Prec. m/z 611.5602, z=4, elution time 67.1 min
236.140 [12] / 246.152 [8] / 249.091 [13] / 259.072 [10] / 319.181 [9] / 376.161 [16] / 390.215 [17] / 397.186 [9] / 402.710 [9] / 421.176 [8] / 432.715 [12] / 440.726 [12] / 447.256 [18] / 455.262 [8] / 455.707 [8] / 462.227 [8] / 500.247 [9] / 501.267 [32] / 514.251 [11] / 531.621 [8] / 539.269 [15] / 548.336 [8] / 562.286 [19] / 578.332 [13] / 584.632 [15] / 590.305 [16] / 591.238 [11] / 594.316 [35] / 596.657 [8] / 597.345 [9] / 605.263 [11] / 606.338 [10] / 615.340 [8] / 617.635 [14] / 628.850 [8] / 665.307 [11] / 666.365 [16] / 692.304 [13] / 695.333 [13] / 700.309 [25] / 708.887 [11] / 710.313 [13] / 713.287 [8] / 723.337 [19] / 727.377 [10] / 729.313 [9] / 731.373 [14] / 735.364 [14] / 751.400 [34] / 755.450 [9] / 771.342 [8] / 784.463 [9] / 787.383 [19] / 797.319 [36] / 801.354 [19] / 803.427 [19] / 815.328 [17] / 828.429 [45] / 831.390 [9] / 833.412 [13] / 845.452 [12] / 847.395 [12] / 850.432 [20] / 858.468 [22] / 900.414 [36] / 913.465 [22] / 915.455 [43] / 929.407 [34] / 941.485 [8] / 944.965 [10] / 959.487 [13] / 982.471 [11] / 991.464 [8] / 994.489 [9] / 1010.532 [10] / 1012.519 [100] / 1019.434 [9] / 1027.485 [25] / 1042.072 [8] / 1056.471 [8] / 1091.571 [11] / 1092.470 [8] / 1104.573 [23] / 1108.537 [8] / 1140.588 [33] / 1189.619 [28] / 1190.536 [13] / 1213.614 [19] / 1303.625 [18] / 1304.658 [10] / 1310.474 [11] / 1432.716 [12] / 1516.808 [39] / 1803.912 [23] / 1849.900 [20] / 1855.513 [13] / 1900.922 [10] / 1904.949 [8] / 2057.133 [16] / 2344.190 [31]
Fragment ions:
ion	m/z
y5	447.256
y6 +F	594.316
y8 +YA	828.429
y9 +S	915.455
y10 +P	1012.519
y11 +K	1140.588
y13(2+) +YL	708.887
y16(2+) +SIV	858.468
b5	591.238
b7 +HS	815.328
b9 +IV	1027.485
b9(2+)	514.251
b10 +Y	1190.536
b11 +L	1303.625
b14(3+) +KPS	539.269
b16 +YA	1849.900
y10-H2O	994.489
y11-NH3(2+)	562.286
b2-H2O	259.072
b7-H2O	797.319
b8-H2O(2+)	455.707
a2	249.091
Candidate: M[Oxidation]EKGEHSIVYLKPSYAFGSVGK (prob. 0.99)
Formula: C111H171N27O33S
Calculated monoisotopic mass: 2442.2253 Da
Precursor error: -5.6 ppm
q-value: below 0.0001
Precursor neutral mass: 2442.212 Da
Stretches of unproven order: M1-E5, I8-V9, Y15-A16, G18-K22

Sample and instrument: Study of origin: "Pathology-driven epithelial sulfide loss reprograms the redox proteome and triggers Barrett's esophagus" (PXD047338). This one is from Homo sapiens. Sample details: material: esophageal biopsy. Digestion of the proteins employed trypsin. Mass spectrometer used: timsTOF Pro 2.